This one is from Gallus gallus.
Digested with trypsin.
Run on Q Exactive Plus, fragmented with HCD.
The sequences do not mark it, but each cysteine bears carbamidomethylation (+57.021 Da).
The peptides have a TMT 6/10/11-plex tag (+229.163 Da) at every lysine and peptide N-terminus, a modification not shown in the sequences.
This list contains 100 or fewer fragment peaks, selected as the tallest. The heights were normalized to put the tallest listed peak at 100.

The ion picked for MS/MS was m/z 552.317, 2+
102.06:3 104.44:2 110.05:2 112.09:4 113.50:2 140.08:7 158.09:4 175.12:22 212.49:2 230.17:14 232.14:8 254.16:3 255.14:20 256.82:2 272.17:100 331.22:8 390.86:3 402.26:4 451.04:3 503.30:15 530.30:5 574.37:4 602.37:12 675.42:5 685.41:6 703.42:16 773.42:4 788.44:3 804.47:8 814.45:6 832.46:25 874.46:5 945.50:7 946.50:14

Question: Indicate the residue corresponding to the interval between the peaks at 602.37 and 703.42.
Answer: Gap: 101.05 | Match: threonine (T) | Residue mass: 101.05

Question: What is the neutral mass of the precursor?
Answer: Evaluating 2 × (m/z − 1.00728) gives 1102.619 Da.

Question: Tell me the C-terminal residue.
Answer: Residue: arginine (R).

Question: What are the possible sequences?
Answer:
1. TATVTEPR (secure, 99%)

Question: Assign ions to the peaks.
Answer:
175.12 y1
272.17 y2
773.42 y7
331.22 b1
402.26 b2
503.30 b3
602.37 b4
703.42 b5
832.46 b6
158.09 y1-NH3
254.16 y2-H2O
255.14 y2-NH3
685.41 b5-H2O
814.45 b6-H2O
574.37 a4
675.42 a5
804.47 a6
102.06 E immonium
112.09 R-NH3 immonium
230.17 cleaved tag

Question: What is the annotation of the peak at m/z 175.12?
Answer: Ion: y1. m/z: 175.12. Corresponds to the last residue (R), charge 1+.